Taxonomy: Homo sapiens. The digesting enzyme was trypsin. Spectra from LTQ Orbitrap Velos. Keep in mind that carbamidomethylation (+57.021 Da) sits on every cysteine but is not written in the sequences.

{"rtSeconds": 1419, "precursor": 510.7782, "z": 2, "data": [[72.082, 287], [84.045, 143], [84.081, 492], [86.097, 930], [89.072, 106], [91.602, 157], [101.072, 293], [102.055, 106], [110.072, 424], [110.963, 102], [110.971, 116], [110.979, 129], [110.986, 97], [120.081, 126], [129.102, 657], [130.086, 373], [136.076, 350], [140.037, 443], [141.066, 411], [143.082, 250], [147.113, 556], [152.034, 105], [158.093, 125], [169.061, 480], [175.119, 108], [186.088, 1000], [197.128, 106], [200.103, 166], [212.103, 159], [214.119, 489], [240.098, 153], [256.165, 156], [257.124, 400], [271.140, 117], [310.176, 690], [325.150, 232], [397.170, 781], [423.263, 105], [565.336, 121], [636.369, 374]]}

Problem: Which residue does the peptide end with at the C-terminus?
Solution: Lysine [K].

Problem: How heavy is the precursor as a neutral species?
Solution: Computed: 1019.542 Da. Method: (m/z − 1.00728) × 2.

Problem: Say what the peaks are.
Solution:
84.05: imm(Q-NH3)
84.08: imm(K-NH3)
86.10: imm(L/I)
101.07: imm(Q)
129.10: y(1)-H2O
130.09: y(1)-NH3
136.08: imm(Y)
143.08: AA internal
147.11: y(1)
158.09: a(2)
169.06: b(2)-NH3
186.09: b(2)
200.10: AQ internal
214.12: AAA internal
240.10: b(3)-NH3
256.17: AAL internal
257.12: b(3)
271.14: AQA internal
310.18: y(2)
423.26: y(3)
565.34: y(5)
636.37: y(6)

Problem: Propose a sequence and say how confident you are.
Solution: ANAQAAALYK, 0.99

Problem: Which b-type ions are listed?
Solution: b2 and b3.

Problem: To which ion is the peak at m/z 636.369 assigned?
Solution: The peak at m/z 636.369 is assigned to y(6), which represents the last 6 residues (AAALYK), charge 1+.

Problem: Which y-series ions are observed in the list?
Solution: y1, y2, y3, y5 and y6.

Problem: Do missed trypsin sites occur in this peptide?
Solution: No site was missed.